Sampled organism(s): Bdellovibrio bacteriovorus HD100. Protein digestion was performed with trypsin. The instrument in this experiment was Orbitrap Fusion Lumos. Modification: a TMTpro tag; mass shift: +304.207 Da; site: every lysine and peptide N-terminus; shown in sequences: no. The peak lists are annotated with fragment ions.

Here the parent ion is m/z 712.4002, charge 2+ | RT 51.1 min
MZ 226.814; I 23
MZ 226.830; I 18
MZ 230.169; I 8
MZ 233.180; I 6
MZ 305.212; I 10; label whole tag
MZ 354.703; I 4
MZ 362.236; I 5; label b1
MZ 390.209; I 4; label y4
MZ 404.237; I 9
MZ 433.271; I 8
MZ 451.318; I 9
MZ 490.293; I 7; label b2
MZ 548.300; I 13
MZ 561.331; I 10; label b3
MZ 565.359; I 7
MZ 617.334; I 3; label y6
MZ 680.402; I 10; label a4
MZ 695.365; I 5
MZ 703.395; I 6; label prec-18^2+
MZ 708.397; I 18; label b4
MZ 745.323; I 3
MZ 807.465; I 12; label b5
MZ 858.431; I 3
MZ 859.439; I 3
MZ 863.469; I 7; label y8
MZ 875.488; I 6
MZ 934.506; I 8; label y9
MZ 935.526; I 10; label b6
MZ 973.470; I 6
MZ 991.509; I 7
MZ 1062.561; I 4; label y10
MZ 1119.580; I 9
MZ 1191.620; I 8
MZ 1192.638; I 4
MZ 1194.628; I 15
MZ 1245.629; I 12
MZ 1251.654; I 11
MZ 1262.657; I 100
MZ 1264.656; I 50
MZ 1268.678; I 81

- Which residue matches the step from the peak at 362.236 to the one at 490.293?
  Gap: 128.057 | Match: glutamine (Q) | Residue mass: 128.059

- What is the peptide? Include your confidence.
  GQAFVQVSAGR (confident, 99%)

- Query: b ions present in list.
  b1, b2, b3, b4, b5 and b6.

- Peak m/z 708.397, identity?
  The identity of the m/z 708.397 peak is b4: the first 4 residues (GQAF), charge 1+.

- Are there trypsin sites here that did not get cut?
  No.

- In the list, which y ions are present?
  y4, y6, y8, y9 and y10.